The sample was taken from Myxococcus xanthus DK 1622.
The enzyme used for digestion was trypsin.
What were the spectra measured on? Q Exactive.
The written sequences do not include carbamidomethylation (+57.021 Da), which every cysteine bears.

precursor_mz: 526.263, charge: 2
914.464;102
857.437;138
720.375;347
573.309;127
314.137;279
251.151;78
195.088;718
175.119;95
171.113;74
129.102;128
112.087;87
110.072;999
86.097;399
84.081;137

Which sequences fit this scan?
* HGHFQVNGR [99%]

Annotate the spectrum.
110.072 → Imm-H
112.087 → Imm-R-17
175.119 → y1
195.088 → b2
314.137 → b3-18
573.309 → y5
720.375 → y6
857.437 → y7
914.464 → y8

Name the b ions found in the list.
b2.